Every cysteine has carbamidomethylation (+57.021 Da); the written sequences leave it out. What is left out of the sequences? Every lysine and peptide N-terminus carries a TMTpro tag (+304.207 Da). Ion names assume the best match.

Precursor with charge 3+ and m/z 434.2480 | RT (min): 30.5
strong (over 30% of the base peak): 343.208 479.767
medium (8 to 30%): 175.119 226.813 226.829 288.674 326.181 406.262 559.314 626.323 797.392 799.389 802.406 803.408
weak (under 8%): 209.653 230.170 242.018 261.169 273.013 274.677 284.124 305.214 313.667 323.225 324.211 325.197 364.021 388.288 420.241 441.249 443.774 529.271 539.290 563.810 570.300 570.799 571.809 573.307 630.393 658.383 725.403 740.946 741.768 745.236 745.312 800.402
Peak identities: 175.119 y1 +R | 343.208 y3 +PA | 529.271 y5 +AD | 626.323 y6 +P | 313.667 y6^2 | 441.249 y8^2 +RV | 420.241 b1 +N[Deamidated] | 288.674 b2^2 +R | 479.767 b6^2 | 563.810 b8^2 +PA | 325.197 y3-18 | 326.181 y3-17 | 559.314 b2-17 | 658.383 b3-17 | 284.124 internal PAD | 305.214 whole tag
What it could be:
#1 N[Deamidated]RVPADPAR 99%
Modifications: deamidation on N1
Calculated mass: 1299.7220 Da
Mass error: +0.1 ppm
Intensity explained: 61%
Protein match: Uncharacterized protein (Bd2726, Q6MJP4)
Residues: 529-537
Species: Bdellovibrio bacteriovorus
Measured neutral mass: 1299.722 Da

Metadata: The protein sample was treated with trypsin for digestion. MS used: Orbitrap Fusion Lumos.